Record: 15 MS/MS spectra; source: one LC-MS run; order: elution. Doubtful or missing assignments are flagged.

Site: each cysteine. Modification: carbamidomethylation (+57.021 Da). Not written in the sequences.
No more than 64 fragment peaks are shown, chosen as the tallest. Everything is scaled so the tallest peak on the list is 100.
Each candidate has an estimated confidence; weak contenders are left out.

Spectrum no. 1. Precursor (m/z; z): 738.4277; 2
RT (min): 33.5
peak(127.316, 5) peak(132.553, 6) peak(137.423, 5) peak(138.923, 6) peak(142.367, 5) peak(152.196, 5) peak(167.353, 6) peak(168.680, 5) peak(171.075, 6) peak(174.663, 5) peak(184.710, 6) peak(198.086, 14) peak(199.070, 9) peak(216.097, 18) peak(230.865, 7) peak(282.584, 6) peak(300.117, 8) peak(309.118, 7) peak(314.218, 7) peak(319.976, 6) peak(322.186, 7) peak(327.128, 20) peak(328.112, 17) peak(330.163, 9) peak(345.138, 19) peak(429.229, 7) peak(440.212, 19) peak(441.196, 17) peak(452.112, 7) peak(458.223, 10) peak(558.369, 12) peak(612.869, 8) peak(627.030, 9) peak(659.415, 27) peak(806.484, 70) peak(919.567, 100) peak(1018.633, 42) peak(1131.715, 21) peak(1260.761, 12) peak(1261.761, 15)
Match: QSELVLFTLNK[Dimethyl]R
Estimated confidence: 70%
Runners-up: QSELVLFTLNKR[Dimethyl], probability 15%
Labelled peaks (first sequence): 919.567 -> y7 | 806.484 -> y6 | 1018.633 -> y8 | 659.415 -> y5 | 1131.715 -> y9 | 327.128 -> b3-H2O | 345.138 -> b3 | 440.212 -> b4-H2O | 216.097 -> b2 | 328.112 -> b3-NH3 | 441.196 -> b4-NH3 | 1261.761 -> y10 isotope | 198.086 -> b2-H2O | 558.369 -> y4 | 1260.761 -> y10 | 458.223 -> b4 | 199.070 -> b2-NH3 | 330.163 -> int SEL | 429.229 -> int SELV | 314.218 -> y2-NH3

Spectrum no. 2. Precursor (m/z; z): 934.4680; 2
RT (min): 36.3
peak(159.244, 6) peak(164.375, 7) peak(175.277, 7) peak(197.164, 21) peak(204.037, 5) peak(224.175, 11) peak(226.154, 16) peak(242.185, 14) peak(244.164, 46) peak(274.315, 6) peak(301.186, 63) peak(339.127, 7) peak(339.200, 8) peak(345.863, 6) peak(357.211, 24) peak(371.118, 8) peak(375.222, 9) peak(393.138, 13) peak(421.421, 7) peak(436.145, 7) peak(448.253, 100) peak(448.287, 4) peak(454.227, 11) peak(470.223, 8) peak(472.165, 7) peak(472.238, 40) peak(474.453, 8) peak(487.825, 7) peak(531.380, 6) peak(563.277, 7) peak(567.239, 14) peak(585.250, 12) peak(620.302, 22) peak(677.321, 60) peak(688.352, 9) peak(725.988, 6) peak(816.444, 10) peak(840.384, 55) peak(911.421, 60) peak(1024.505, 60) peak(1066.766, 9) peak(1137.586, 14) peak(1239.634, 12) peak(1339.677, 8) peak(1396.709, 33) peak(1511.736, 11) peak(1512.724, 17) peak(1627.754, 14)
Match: KLDN[Deamidated]GTTILAYGGDFGPK
Estimated confidence: 90%
Runners-up: nothing close
Labelled peaks: 448.253 -> y4 | 301.186 -> y3 | 677.321 -> y7 | 1024.505 -> y10 | 911.421 -> y9 | 840.384 -> y8 | 244.164 -> y2 | 472.238 -> b4 | 1396.709 -> y14 | 357.211 -> b3 | 620.302 -> y6 | 226.154 -> y2-H2O | 1137.586 -> y11 | 242.185 -> b2 | 393.138 -> int YGGD | 1511.736 -> y15 | 224.175 -> b2-H2O | 454.227 -> b4-H2O | 339.200 -> b3-H2O | 1339.677 -> y13 | 563.277 -> y5

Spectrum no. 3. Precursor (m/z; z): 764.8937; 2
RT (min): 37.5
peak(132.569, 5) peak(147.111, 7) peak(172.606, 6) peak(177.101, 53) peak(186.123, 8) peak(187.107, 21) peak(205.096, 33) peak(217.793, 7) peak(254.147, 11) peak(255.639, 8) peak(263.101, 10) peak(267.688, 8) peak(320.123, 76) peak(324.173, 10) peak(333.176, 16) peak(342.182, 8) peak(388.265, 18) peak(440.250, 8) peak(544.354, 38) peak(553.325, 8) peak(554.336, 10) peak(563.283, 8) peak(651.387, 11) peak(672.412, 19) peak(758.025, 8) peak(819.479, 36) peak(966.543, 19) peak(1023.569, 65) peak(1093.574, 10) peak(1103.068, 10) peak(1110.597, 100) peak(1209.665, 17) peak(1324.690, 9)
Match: GFDVSGFFQGVGK[Dimethyl]R
Estimated confidence: 55%
Runners-up: GFDVSGFFQGVGKR[Dimethyl], probability 35%
Labelled peaks (first sequence): 1110.597 -> y10 | 320.123 -> b3 | 1023.569 -> y9 | 177.101 -> a2 | 544.354 -> y5 | 819.479 -> y7 | 205.096 -> b2 | 187.107 -> int VS | 966.543 -> y8 | 672.412 -> y6 | 388.265 -> y3 | 1209.665 -> y11 | 263.101 -> int FD | 1093.574 -> y10-NH3 | 1324.690 -> y12

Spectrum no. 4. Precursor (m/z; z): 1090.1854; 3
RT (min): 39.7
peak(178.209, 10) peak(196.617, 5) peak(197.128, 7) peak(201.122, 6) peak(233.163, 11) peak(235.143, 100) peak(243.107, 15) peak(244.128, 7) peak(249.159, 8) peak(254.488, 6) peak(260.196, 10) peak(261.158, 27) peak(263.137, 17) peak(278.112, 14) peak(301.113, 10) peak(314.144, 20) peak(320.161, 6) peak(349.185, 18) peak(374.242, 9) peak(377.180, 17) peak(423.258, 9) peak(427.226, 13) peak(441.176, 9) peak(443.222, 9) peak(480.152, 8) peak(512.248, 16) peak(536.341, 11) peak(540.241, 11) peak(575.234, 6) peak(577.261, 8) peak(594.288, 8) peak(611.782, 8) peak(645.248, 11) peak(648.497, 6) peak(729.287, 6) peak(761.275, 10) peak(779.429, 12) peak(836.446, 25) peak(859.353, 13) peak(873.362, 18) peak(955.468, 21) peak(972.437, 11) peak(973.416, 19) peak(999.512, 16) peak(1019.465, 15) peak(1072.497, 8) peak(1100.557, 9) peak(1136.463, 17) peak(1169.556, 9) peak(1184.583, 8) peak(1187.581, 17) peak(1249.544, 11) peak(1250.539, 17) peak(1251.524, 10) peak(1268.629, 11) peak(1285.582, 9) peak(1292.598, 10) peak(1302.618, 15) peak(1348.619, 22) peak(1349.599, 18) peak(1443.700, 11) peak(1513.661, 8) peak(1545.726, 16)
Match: YVGGYVTEDNHYLVITAAN[Deamidated]STYGNELYIK
Estimated confidence: 85%
Runners-up: YVGGYVTEDN[Deamidated]HYLVITAANSTYGNELYIK, probability 5%
Labelled peaks (first sequence): 235.143 -> a2 | 836.446 -> y7 | 349.185 -> a4 | 263.137 -> b2 | 377.180 -> b4 | 1187.581 -> y10 | 1545.726 -> y14 | 999.512 -> y8 | 512.248 -> a5 | 1302.618 -> y11 | 278.112 -> int GGY | 779.429 -> y6 | 540.241 -> b5 | 536.341 -> y4 | 260.196 -> y2 | 301.113 -> int GNE | 423.258 -> y3 | 1100.557 -> y9 | 1285.582 -> y11-NH3 | 244.128 -> int TAA | 320.161 -> b3

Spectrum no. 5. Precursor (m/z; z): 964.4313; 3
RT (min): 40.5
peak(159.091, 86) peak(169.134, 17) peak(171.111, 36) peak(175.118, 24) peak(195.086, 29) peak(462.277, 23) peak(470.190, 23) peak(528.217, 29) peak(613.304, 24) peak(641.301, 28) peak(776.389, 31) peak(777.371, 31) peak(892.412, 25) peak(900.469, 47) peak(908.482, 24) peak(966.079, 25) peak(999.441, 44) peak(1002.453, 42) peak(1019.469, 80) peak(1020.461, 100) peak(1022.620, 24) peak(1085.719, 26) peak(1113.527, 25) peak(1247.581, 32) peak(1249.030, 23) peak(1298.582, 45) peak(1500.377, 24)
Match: GHEGFLGDSVLGEWCNIGADSN[Deamidated]NSNLK
Estimated confidence: 30%
Runners-up: GHEGFLGDSVLGEWCNIGADSNN[Deamidated]SNLK, probability 25%; GHEGFLGDSVLGEWCNIGADSNNSN[Deamidated]LK, probability 20%; GHEGFLGDSVLGEWCN[Deamidated]IGADSNNSNLK, probability 10%
Labelled peaks (first sequence): 1020.461 -> y10 | 159.091 -> imm. W | 1298.582 -> b13 | 999.441 -> b10 | 1002.453 -> y10-H2O | 171.111 -> int LG | 1247.581 -> y12 | 777.371 -> y7 | 528.217 -> b5 | 195.086 -> b2 | 641.301 -> b6 | 892.412 -> y8 | 613.304 -> a6

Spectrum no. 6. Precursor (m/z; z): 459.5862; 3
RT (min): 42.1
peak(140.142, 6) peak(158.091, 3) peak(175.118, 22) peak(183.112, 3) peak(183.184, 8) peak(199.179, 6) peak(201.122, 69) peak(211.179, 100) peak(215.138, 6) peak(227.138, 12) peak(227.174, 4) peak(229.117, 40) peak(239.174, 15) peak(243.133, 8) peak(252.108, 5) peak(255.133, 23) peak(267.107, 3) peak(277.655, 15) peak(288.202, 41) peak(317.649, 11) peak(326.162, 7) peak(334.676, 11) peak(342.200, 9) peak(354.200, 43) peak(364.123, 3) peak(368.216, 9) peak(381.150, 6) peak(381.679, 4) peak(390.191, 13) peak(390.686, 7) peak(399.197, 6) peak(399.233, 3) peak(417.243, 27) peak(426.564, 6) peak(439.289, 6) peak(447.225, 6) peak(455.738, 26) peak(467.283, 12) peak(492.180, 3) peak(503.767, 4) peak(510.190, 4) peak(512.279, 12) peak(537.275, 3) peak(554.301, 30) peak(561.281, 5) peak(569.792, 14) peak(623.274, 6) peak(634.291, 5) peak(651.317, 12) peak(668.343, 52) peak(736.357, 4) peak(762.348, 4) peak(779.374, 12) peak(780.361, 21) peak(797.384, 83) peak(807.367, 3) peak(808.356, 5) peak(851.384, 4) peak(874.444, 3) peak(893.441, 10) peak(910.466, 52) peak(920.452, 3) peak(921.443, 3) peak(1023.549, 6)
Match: [Delta:H(2)C(2)]-VLDLLENHEIR
Estimated confidence: 90%
Runners-up: nothing close
Labelled peaks: 211.179 -> a2 | 797.384 -> y6 | 201.122 -> int LD-CO | 910.466 -> y7 | 668.343 -> y5 | 354.200 -> b3 | 288.202 -> y2 | 229.117 -> int LD | 554.301 -> y4 | 417.243 -> y3 | 455.738 -> y7++ | 175.118 -> y1 | 780.361 -> y6-NH3 | 239.174 -> b2 | 277.655 -> y4++ | 569.792 -> y9++ | 390.191 -> y6-H2O++ | 779.374 -> y6-H2O | 512.279 -> y8++ | 467.283 -> b4 | 651.317 -> y5-NH3 | 334.676 -> y5++ | 893.441 -> y7-NH3 | 342.200 -> int LDL | 243.133 -> int LE | 326.162 -> y5-NH3++ | 390.686 -> y6-NH3++ | 199.179 -> int LL-CO | 447.225 -> y7-NH3++ | 215.138 -> int LE-CO | 1023.549 -> y8 | 399.197 -> y6++ | 439.289 -> a4 | 381.150 -> int ENH | 561.281 -> y9-NH3++ | 252.108 -> int NH | 510.190 -> int ENHE | 227.174 -> int LL | 503.767 -> y8-NH3++ | 267.107 -> int HE | 537.275 -> y4-NH3 | 399.233 -> y3-H2O | 158.091 -> y1-NH3

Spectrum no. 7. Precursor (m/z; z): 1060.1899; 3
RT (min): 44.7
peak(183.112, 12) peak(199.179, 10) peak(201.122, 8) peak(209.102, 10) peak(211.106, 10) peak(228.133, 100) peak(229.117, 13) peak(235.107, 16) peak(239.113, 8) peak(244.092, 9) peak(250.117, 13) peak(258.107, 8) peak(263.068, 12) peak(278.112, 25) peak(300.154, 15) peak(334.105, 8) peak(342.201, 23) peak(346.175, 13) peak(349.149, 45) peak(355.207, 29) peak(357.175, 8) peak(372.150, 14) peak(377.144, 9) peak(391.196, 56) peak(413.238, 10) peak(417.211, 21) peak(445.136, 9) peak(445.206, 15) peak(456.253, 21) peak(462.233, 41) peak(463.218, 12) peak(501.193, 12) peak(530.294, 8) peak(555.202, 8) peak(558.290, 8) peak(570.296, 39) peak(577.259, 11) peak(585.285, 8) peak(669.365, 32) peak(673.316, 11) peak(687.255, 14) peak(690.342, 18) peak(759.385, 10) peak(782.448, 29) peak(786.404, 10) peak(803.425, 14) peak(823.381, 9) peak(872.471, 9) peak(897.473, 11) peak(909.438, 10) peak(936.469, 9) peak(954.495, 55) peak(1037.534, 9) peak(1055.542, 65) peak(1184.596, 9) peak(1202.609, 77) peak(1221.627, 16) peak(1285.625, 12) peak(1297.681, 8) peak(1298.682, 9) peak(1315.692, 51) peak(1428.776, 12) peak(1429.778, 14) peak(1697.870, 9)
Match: INYAIDLINEQEADM[Oxidation]ILFTGDIVNTHAK picked at isotope +1
Estimated confidence: 95%
Runners-up: nothing close
Labelled peaks: 228.133 -> b2 | 1202.609 -> y11 | 1055.542 -> y10 | 391.196 -> b3 | 954.495 -> y9 | 1315.692 -> y12 | 349.149 -> int NYA | 462.233 -> b4 | 570.296 -> y5 | 669.365 -> y6 | 782.448 -> y7 | 355.207 -> y3 | 278.112 -> int NY | 342.201 -> int IDL | 456.253 -> y4 | 690.342 -> b6 | 235.107 -> int YA | 445.206 -> b4-NH3 | 300.154 -> int AID | 1429.778 -> y13 isotope | 803.425 -> b7 | 372.150 -> int NEQ | 250.117 -> int NY-CO | 229.117 -> int ID | 501.193 -> int NEQE | 463.218 -> int YAID | 263.068 -> int DM[Oxidation] | 1428.776 -> y13 | 673.316 -> b6-NH3 | 897.473 -> y8 | 211.106 -> b2-NH3 | 413.238 -> int AIDL | 209.102 -> int HA | 786.404 -> b7-NH3 | 1184.596 -> y11-H2O | 1298.682 -> y12-H2O isotope | 1037.534 -> y10-H2O | 1697.870 -> y16-CH4SO | 244.092 -> int NE | 357.175 -> int INE | 201.122 -> y2-NH3 | 258.107 -> int EQ | 334.105 -> int ADM[Oxidation] | 239.113 -> int TH | 558.290 -> b5-NH3 | 1297.681 -> y12-H2O

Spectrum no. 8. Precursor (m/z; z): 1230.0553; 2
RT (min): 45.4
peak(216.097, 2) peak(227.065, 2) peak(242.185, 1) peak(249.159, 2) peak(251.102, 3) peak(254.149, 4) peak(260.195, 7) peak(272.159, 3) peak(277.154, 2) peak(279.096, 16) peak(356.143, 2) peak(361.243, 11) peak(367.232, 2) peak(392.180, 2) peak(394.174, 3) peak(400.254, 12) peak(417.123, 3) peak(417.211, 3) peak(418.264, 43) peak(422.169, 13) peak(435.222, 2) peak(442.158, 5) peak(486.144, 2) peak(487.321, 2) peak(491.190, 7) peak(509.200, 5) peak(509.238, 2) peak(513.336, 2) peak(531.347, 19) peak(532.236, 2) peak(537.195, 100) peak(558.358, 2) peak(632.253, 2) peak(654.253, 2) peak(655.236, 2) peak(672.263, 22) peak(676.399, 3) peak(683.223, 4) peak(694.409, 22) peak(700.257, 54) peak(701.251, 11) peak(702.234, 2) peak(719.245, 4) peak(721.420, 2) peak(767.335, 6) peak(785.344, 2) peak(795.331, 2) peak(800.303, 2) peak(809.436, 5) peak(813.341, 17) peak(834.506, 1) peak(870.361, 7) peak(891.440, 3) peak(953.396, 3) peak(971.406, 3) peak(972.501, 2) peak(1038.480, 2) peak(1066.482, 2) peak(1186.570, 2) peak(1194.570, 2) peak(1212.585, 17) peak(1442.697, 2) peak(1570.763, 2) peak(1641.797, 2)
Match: [Acetyl]-DSDGSNTVAGATNYDDLYANILK
Estimated confidence: 40%
Runners-up: nothing close
Labelled peaks: 260.195 -> y2 | 719.245 -> b7 | 417.123 -> b4 | 558.358 -> y5 | 1570.763 -> y14 | 487.321 -> y4 | 721.420 -> y6 | 1641.797 -> y15 | 486.144 -> b5-H2O | 1442.697 -> y12 | 227.065 -> b2-H2O | 800.303 -> b8-H2O | 242.185 -> y2-H2O | 834.506 -> y7

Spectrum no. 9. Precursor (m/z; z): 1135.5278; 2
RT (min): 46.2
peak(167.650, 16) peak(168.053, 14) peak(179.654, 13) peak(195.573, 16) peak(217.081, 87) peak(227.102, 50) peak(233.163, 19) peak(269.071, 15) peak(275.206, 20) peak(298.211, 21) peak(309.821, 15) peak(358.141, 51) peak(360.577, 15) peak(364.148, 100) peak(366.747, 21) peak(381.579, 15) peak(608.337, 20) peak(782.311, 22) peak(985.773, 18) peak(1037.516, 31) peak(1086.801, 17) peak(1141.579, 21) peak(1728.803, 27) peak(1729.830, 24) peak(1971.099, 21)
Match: TDFIPEMMYTAM[Oxidation]TIFADKK picked at isotope +1
Estimated confidence: 85%
Runners-up: nothing close
Labelled peaks: 364.148 -> b3 | 217.081 -> b2 | 358.141 -> int PEM | 1141.579 -> y10 | 275.206 -> y2 | 608.337 -> y5

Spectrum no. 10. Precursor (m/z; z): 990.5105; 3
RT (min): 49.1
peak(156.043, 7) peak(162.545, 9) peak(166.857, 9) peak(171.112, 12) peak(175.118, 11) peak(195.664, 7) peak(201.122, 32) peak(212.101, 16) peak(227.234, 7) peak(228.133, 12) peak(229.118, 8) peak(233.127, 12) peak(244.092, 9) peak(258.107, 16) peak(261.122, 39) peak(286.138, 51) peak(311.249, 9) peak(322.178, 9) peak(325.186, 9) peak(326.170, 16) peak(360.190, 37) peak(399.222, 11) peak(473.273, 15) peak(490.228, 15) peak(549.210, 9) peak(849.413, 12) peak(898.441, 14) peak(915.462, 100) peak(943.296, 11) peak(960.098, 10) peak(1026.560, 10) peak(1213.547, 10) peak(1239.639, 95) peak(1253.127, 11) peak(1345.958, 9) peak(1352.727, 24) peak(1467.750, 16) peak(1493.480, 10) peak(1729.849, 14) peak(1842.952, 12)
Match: GIDIEQLPYVINFDLPNIPE[Methyl]TYVHR
Estimated confidence: 35%
Runners-up: nothing close
Labelled peaks: 915.462 -> y7 | 1239.639 -> y10 | 286.138 -> b3 | 261.122 -> int PY | 360.190 -> int PYV | 201.122 -> int ID-CO | 1352.727 -> y11 | 326.170 -> int DLP | 1467.750 -> y12 | 212.101 -> int PN | 258.107 -> int EQ | 473.273 -> int LPYV | 490.228 -> int INFD | 898.441 -> y7-NH3 | 171.112 -> b2 | 233.127 -> int PY-CO | 228.133 -> int IN | 399.222 -> b4 | 175.118 -> y1 | 325.186 -> int LPN | 229.118 -> int ID

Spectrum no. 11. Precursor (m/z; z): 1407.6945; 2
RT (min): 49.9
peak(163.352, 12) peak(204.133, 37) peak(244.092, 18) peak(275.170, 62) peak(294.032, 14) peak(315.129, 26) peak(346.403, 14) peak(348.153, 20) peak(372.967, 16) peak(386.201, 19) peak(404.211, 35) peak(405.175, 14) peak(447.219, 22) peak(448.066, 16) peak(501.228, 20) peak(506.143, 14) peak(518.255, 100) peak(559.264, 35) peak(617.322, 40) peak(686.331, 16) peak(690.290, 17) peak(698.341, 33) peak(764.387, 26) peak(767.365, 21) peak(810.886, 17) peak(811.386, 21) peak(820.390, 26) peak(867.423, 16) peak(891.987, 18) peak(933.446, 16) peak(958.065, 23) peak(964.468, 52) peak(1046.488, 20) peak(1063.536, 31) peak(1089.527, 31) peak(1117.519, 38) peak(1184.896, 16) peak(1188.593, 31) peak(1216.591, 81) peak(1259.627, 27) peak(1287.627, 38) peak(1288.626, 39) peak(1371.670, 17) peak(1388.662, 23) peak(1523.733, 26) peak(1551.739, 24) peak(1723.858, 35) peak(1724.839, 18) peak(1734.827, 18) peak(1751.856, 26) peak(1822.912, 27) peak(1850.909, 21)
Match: no confident match

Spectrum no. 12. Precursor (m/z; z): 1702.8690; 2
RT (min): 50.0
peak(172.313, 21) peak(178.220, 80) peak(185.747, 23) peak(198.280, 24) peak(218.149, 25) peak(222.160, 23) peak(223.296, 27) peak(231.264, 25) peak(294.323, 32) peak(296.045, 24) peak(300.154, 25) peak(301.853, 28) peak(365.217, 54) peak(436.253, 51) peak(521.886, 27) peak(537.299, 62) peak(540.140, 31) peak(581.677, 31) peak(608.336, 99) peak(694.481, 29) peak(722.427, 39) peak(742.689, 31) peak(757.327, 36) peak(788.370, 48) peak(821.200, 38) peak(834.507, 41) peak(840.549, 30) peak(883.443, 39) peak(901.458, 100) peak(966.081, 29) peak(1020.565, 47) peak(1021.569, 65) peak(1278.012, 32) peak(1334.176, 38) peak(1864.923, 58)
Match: VVGSDSDKIQQIASISANNDEVIGELIATAFAK picked at isotope +1
Estimated confidence: 55%
Runners-up: VVGSDSDKIQQIASISANN[Deamidated]DEVIGELIATAFAK, probability 20%; VVGSDSDKIQQIASISAN[Deamidated]NDEVIGELIATAFAK, probability 5%
Labelled peaks (first sequence): 901.458 -> b9 | 608.336 -> y6 | 1021.569 -> y10 isotope | 537.299 -> y5 | 365.217 -> y3 | 436.253 -> y4 | 788.370 -> b8 | 1020.565 -> y10 | 834.507 -> y8 | 883.443 -> b9-H2O | 300.154 -> int IGE | 218.149 -> y2

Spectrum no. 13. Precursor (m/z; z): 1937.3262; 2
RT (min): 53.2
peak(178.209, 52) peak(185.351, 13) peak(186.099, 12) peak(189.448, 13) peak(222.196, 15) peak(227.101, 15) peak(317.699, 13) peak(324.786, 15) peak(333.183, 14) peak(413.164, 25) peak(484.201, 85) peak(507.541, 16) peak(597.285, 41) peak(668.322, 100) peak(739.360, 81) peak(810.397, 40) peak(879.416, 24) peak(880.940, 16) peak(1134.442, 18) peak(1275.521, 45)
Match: [Delta:H(2)C(2)]-AEADAIAAASATEEAATEEVAEAAEEAPAAEENNETTEA
Estimated confidence: 40%
Runners-up: nothing close
Labelled peaks: 668.322 -> b7 | 484.201 -> b5 | 739.360 -> b8 | 1275.521 -> y12 | 597.285 -> b6 | 810.397 -> b9 | 413.164 -> b4 | 879.416 -> b10-H2O | 227.101 -> b2

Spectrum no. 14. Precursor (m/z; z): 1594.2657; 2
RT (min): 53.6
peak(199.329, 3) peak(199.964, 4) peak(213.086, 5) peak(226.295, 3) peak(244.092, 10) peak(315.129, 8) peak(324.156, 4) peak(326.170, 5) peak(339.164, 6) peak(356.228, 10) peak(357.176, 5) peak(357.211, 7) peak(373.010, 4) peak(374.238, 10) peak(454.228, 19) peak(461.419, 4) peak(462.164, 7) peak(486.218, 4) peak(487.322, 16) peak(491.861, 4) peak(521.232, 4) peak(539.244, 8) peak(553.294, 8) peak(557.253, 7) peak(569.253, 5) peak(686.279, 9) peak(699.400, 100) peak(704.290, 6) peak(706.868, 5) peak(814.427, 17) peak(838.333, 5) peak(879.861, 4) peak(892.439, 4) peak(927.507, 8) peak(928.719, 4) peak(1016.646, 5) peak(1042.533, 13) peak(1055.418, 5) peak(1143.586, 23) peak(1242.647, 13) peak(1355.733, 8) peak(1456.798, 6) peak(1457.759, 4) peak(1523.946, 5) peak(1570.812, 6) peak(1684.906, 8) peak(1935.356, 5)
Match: ELNEAM[Oxidation]STYGYDIINTLVTDIDPDIQVK picked at isotope +1
Estimated confidence: 98%
Runners-up: nothing close
Labelled peaks: 699.400 -> y6 | 1143.586 -> y10 | 454.228 -> int PDIQ | 814.427 -> y7 | 487.322 -> y4 | 1042.533 -> y9 | 1242.647 -> y11 | 244.092 -> int NE | 374.238 -> y3 | 356.228 -> y3-H2O | 686.279 -> b6-H2O | 553.294 -> int PDIQV | 927.507 -> y8 | 539.244 -> b5-H2O | 1355.733 -> y12 | 315.129 -> int NEA | 462.164 -> int NEAM[Oxidation] | 357.211 -> y3-NH3 | 557.253 -> b5 | 1456.798 -> y13 | 1570.812 -> y14 | 339.164 -> b3-H2O | 704.290 -> b6 | 357.176 -> b3 | 213.086 -> int DP | 1055.418 -> b9 | 326.170 -> int IDP | 486.218 -> b4

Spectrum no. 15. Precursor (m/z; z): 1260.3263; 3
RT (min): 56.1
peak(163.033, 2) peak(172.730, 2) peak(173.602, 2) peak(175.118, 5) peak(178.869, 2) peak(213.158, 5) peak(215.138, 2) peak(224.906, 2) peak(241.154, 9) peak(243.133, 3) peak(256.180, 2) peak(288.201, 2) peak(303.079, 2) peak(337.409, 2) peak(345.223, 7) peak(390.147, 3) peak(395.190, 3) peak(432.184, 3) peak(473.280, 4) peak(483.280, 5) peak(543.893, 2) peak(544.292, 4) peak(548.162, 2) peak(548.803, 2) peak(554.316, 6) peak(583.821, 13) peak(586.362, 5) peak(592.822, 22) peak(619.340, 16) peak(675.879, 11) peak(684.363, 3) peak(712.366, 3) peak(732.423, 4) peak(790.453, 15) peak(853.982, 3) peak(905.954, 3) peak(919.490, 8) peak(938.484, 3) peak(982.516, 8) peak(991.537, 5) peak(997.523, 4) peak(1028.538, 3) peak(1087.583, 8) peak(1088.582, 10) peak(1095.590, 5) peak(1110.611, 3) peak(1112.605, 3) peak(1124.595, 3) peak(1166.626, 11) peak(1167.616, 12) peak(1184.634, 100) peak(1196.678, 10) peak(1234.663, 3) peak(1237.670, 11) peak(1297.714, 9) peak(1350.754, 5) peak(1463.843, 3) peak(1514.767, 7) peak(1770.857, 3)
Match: [Delta:H(2)C(2)]-TLIEANKGEIAAIIIEAVAGNM[Oxidation]GCIPPAEGFLQGLR
Estimated confidence: 85%
Runners-up: nothing close
Labelled peaks: 1184.634 -> y11 | 592.822 -> y11++ | 619.340 -> b12++ | 790.453 -> y7 | 583.821 -> b11++ | 1167.616 -> y11-NH3 | 675.879 -> b13++ | 1166.626 -> b11 | 1237.670 -> b12 | 1088.582 -> y10 isotope | 241.154 -> b2 | 1297.714 -> y12 | 919.490 -> y8 | 982.516 -> b9 | 1087.583 -> y10 | 1514.767 -> y14 | 345.223 -> y3 | 554.316 -> b5 | 586.362 -> y5 | 175.118 -> y1 | 213.158 -> a2 | 483.280 -> b4 | 1350.754 -> b13 | 1095.590 -> b10 | 732.423 -> b14++ | 544.292 -> y10++ | 473.280 -> y4 | 1463.843 -> b14 | 243.133 -> int IE | 1124.595 -> b22-NH3++ | 395.190 -> int PPAE | 288.201 -> y2 | 215.138 -> int IE-CO

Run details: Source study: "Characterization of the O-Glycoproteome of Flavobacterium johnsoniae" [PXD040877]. Organism(s): Flavobacterium johnsoniae UW101. Conditions of this sample: strain: UW101; material: soluble fraction; extract: SDS-PAGE gel bands, trypsin digest. Digestion of the proteins employed trypsin. Instrument used: Orbitrap Fusion Lumos.